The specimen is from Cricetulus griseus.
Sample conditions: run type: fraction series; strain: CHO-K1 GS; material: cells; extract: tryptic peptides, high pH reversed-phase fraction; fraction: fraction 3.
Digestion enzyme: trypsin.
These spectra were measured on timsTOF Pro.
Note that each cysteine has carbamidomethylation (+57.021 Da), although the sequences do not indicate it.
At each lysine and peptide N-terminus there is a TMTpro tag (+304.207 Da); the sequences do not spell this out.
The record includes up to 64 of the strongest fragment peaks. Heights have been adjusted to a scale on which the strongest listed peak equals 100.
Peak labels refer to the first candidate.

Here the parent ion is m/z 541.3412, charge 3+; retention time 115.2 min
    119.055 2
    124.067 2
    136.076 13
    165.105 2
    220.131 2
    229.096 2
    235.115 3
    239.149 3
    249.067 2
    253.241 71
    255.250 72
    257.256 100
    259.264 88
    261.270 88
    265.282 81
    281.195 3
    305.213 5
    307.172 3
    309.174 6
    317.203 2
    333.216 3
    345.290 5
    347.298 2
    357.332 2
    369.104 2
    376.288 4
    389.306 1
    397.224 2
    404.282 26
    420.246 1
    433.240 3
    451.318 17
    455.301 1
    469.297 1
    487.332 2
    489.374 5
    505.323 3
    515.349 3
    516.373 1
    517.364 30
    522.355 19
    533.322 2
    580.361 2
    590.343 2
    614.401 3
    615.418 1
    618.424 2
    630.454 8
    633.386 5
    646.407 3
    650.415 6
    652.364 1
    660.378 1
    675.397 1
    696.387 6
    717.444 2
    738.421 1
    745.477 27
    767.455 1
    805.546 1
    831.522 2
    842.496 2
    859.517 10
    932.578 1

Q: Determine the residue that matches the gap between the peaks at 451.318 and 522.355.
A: The match is alanine (A): gap 71.037, residue mass 71.037.

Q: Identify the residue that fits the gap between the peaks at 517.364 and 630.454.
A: The peaks are 113.090 apart, matching leucine or isoleucine (L/I) with residue mass 113.084.

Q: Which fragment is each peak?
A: y1 451.318, y2 522.355, y3 650.415, b1 404.282, b2 517.364, b3 630.454, b4 745.477, b5 859.517, y2-NH3 505.323, y3-NH3 633.386, b5-NH3 842.496, a1 376.288, a2 489.374, a5 831.522, cleaved tag 305.213

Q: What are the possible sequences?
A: VILDNLQAK (confident, 99%)

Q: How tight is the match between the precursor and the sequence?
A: With a calculated m/z of 541.3426, the error comes to -2.6 ppm.